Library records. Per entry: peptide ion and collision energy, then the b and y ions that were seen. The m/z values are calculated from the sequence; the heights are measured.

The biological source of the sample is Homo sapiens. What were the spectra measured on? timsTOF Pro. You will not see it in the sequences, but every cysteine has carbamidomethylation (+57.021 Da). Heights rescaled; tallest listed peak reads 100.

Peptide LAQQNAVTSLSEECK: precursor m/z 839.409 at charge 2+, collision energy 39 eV
- 307.143 46 [y2]
- 313.187 63 [b3]
- 441.246 100 [b4]
- 555.289 38 [b5]
- 565.229 17 [y4]
- 652.261 57 [y5]
- 765.345 41 [y6]
- 826.442 12 [b8]
- 953.424 29 [y8]
- 1052.493 38 [y9]
- 1123.530 60 [y10]
- 1237.573 27 [y11]
- 1365.631 23 [y12]

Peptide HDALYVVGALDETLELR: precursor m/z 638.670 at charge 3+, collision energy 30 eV
- 253.093 83 [b2]
- 288.203 82 [y2]
- 324.130 100 [b3]
- 399.711 93 [b7++]
- 428.222 79 [b8++]
- 437.214 49 [b4]
- 600.278 82 [b5]
- 631.377 54 [y5]
- 699.346 42 [b6]
- 760.420 69 [y6]
- 798.414 40 [b7]
- 855.436 73 [b8]
- 875.447 48 [y7]
- 926.473 19 [b9]
- 988.531 58 [y8]
- 1059.568 60 [y9]
- 1215.658 43 [y11]

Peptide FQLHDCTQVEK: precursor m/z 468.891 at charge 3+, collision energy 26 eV
- 276.134 31 [b2]
- 276.155 25 [y2]
- 503.282 19 [y4]
- 508.727 100 [y8++]
- 526.277 32 [b4]
- 565.258 36 [b9++]
- 565.269 27 [y9++]
- 604.330 22 [y5]
- 629.298 24 [y10++]
- 641.304 23 [b5]
- 764.361 11 [y6]
- 879.388 15 [y7]
- 1016.447 11 [y8]
- 1129.510 15 [b9]

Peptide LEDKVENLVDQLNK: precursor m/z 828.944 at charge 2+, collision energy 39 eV
- 243.134 63 [b2]
- 374.240 48 [y3]
- 502.298 48 [y4]
- 585.324 28 [b5]
- 716.394 60 [y6]
- 829.478 100 [y7]
- 941.494 42 [b8]
- 1072.563 34 [y9]
- 1155.589 23 [b10]
- 1414.754 38 [y12]

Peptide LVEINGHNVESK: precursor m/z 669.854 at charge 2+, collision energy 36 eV
- 234.145 70 [y2]
- 363.187 44 [y3]
- 713.358 61 [y6]
- 770.379 36 [y7]
- 884.422 79 [y8]
- 997.506 47 [y9]
- 1126.549 100 [y10]

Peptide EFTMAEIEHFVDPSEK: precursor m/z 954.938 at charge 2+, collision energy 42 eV
- 363.187 23 [y3]
- 378.166 55 [b3]
- 460.240 100 [y4]
- 575.267 27 [y5]
- 674.336 28 [y6]
- 709.286 29 [b6]
- 1087.505 29 [y9]
- 1200.589 20 [y10]
- 1400.669 12 [y12]

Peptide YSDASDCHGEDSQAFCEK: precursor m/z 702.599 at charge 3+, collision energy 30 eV
- 366.130 65 [b3]
- 436.186 51 [y3]
- 561.693 68 [b10++]
- 583.254 52 [y4]
- 619.207 43 [b11++]
- 639.226 86 [b6]
- 734.285 100 [y12++]
- 782.350 29 [y6]
- 835.315 74 [y14++]
- 835.805 72 [b15++]
- 869.382 29 [y7]
- 870.833 39 [y15++]
- 928.346 47 [y16++]
- 971.863 80 [y17++]
- 984.409 66 [y8]
- 1113.452 43 [y9]
- 1170.473 50 [y10]
- 1307.532 12 [y11]

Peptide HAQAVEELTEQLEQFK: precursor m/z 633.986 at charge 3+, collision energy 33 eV
- 209.103 6 [b2]
- 254.137 9 [b5++]
- 294.181 4 [y2]
- 318.659 13 [b6++]
- 337.162 12 [b3]
- 383.180 18 [b7++]
- 396.716 13 [y6++]
- 408.199 51 [b4]
- 422.240 16 [y3]
- 439.722 6 [b8++]
- 490.246 13 [b9++]
- 507.267 44 [b5]
- 511.761 6 [y8++]
- 551.282 63 [y4]
- 554.767 18 [b10++]
- 618.796 8 [b11++]
- 636.310 74 [b6]
- 664.366 60 [y5]
- 675.338 4 [b12++]
- 765.353 100 [b7]
- 782.399 5 [y13++]
- 792.425 48 [y6]
- 878.437 32 [b8]
- 921.468 50 [y7]
- 979.484 13 [b9]
- 1022.515 29 [y8]
- 1108.527 5 [b10]
- 1135.599 11 [y9]
- 1236.585 6 [b11]
- 1264.642 7 [y10]
- 1349.670 2 [b12]
- 1393.685 3 [y11]
- 1478.712 4 [b13]

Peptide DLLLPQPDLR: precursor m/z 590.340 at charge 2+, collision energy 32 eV
- 288.203 65 [y2]
- 342.202 51 [b3]
- 455.286 32 [b4]
- 500.283 56 [y4]
- 628.341 51 [y5]
- 725.394 100 [y6]
- 838.478 73 [y7]
- 892.477 5 [b8]
- 951.562 24 [y8]

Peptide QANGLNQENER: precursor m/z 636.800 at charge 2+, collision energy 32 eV
- 304.162 56 [y2]
- 675.306 100 [y5]
- 789.349 78 [y6]
- 902.433 53 [y7]
- 1073.497 87 [y9]
- 1144.534 41 [y10]

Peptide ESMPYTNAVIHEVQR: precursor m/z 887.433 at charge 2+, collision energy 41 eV
- 303.178 91 [y2]
- 531.289 78 [y4]
- 668.347 68 [y5]
- 709.286 78 [b6]
- 781.432 51 [y6]
- 880.500 46 [y7]
- 951.537 68 [y8]
- 1166.628 100 [y10]
- 1426.744 46 [y12]

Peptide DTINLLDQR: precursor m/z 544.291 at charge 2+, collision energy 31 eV
- 303.178 33 [y2]
- 418.204 62 [y3]
- 444.209 29 [b4]
- 531.289 35 [y4]
- 557.293 30 [b5]
- 644.373 66 [y5]
- 758.416 100 [y6]
- 871.500 9 [y7]

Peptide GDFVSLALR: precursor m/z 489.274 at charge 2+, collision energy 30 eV
- 359.240 13 [y3]
- 472.324 17 [y4]
- 559.356 100 [y5]
- 658.425 62 [y6]
- 805.493 26 [y7]